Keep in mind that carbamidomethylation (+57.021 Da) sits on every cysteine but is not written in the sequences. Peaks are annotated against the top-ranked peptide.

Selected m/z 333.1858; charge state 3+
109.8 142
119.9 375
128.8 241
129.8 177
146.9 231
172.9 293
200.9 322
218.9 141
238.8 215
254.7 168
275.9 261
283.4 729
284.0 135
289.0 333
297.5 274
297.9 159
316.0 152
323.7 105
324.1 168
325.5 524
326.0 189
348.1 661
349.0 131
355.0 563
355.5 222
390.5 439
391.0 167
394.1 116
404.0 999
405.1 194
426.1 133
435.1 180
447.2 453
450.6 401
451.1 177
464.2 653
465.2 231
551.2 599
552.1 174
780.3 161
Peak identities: imm(F) at 119.9 | y1 at 146.9 | y5++ at 275.9 | y3 at 289.0 | b5++ at 297.5 | y6++ at 325.5 | b3 at 348.1 | b6++ at 355.0 | b7++ at 390.5 | y7++ at 394.1 | y4 at 404.0 | y4 M+1 at 405.1 | b8++ at 426.1 | b4 at 447.2 | y8++ at 450.6 | y5 at 551.2 | y5 M+1 at 552.1 | b7 at 780.3
Possible peptides:
  PIHVFDAAK, 99%
Precursor mass error: -3.7 ppm
Explained intensity: 57%
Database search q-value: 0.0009

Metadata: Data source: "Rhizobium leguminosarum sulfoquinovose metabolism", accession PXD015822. The sample analysed here came from Rhizobium cf. leguminosarum. Sample details: material: whole cell lysate; treatment: sulfoquinovose. Protein cleavage by trypsin. Spectra were acquired by CID fragmentation; the instrument was LTQ Orbitrap Elite. Fragment tolerance: 0.5 m/z.